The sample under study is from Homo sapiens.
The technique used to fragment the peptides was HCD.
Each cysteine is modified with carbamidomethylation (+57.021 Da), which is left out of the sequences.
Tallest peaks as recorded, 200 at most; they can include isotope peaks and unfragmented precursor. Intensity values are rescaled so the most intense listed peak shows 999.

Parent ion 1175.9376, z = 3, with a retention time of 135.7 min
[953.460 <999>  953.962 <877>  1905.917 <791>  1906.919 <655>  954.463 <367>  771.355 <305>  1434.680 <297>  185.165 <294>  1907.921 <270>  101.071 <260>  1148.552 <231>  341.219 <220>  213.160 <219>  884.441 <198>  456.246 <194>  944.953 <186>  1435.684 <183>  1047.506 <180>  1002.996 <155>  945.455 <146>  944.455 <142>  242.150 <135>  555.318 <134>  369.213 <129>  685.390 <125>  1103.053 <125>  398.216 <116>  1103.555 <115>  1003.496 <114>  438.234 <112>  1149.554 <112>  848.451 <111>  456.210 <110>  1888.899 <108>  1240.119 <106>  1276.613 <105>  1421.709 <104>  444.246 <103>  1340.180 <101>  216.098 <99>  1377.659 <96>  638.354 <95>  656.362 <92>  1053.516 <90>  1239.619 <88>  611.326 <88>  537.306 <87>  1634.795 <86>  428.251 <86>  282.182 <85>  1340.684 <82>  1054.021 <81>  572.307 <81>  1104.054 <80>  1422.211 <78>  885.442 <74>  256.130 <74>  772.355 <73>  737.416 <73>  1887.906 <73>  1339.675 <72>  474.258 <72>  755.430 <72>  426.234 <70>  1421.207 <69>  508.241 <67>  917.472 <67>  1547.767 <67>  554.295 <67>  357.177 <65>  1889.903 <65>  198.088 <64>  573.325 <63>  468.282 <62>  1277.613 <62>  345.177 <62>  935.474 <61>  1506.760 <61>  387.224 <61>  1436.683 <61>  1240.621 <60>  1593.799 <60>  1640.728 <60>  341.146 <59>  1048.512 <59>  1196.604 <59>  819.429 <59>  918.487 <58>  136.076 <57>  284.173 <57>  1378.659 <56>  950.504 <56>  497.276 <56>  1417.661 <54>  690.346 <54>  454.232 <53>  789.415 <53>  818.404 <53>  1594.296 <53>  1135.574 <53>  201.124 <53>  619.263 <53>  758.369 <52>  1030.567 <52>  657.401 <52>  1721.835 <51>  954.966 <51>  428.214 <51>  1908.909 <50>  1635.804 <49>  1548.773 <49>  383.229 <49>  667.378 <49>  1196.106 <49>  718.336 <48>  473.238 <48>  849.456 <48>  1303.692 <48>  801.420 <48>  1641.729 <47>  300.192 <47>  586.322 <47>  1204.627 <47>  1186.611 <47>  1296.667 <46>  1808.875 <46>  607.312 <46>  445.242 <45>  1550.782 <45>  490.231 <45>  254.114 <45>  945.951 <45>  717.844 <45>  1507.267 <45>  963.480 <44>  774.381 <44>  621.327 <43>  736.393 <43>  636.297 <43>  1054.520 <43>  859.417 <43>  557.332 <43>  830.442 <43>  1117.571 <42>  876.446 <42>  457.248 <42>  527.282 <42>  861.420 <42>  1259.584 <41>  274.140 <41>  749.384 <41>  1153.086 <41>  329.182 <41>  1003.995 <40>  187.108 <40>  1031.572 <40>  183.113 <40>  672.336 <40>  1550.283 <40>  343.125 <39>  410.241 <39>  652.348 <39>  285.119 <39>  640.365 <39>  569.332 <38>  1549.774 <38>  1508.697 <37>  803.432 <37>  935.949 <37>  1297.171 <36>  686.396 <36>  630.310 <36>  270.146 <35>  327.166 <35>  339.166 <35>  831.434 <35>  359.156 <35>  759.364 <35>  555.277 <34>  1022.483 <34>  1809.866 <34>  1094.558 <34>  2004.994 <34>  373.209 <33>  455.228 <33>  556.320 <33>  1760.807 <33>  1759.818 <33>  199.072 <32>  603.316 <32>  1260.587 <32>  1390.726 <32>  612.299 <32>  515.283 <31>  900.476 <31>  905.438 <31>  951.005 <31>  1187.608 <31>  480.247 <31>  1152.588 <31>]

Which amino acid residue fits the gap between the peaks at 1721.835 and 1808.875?
The spacing comes out at 87.040. That corresponds to serine (S), residue mass 87.032.

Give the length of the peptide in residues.
33 residues.

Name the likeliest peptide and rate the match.
VLQSSGLYSLSSVVTVPSSSLGTQTYICNVNHK
How sure: confident

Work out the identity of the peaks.
imm(Q) 101.071, imm(Y) 136.076, int. SL-H2O 183.113, a2 185.165, int. SV 187.108, int. QS-H2O 198.088, int. SL 201.124, b2 213.160, int. QS 216.098, int. LQ 242.150, int. SSV-H2O 256.130, int. SSV 274.140, int. VVT-H2O 282.182, y2 284.173, int. VVT 300.192, int. LQS 329.182, b3 341.219, int. SSGL 345.177, int. PSSS 359.156, int. SSVV 373.209, int. LSSV 387.224, y3 398.216, b4-H2O 410.241, b4 428.251, b5 515.283, b6-H2O 554.295, b6-NH3 555.277, b6 572.307, y5 611.326, b7-H2O 667.378, b7 685.390, b7 isotope 686.396, y12++ 717.844, y6 771.355, y6 isotope 772.355, y13++ 774.381, b8-H2O 830.442, b8 848.451, b8 isotope 849.456, y15++ 861.420, y7 884.441, y7 isotope 885.442, b9-H2O 917.472, y17-H2O++ 944.455, y17-NH3++ 944.953, y17-NH3++ isotope 945.455, y17-NH3++ 2nd isotope 945.951, y17++ 953.460, y17++ isotope 953.962, y17++ 2nd isotope 954.463, y17++ 3rd isotope 954.966, y18++ 1002.996, y18++ isotope 1003.496, y18++ 2nd isotope 1003.995, b10-H2O 1030.567, b10-H2O isotope 1031.572, y8 1047.506, y8 isotope 1048.512, y19++ 1053.516, y19++ isotope 1054.021, y19++ 2nd isotope 1054.520, y20++ 1103.053, y20++ isotope 1103.555, y20++ 2nd isotope 1104.054, y9 1148.552, y9 isotope 1149.554, y21++ 1152.588, y21++ isotope 1153.086, y22++ 1196.106, y22++ isotope 1196.604, b12-H2O 1204.627, y23++ 1239.619, y23++ isotope 1240.119, y23++ 2nd isotope 1240.621, y10-NH3 1259.584, y10-NH3 isotope 1260.587, y10 1276.613, y10 isotope 1277.613, b13-H2O 1303.692, y25++ 1339.675, y25++ isotope 1340.180, y25++ 2nd isotope 1340.684, y11 1377.659, y11 isotope 1378.659, y12-NH3 1417.661, y26++ 1421.207, y26++ isotope 1421.709, y26++ 2nd isotope 1422.211, y12 1434.680, y12 isotope 1435.684, y12 2nd isotope 1436.683, y13 1547.767, y13 isotope 1548.773, y13 2nd isotope 1549.774, y13 3rd isotope 1550.782, y14 1634.795, y14 isotope 1635.804, y15 1721.835, y16 1808.875, y16 isotope 1809.866, y17-H2O 1887.906, y17-NH3 1888.899, y17-NH3 isotope 1889.903, y17 1905.917, y17 isotope 1906.919, y17 2nd isotope 1907.921, y17 3rd isotope 1908.909, y18 2004.994

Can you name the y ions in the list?
y2, y3, y5, y6, y7, y8, y9, y10, y11, y12, y13, y14, y15, y16, y17, y18, y19, y20, y21, y22, y23, y25 and y26.

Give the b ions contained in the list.
b2, b3, b4, b5, b6, b7 and b8.

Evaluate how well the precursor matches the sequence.
Using the theoretical m/z of 1175.9346, one obtains an error of +2.5 ppm.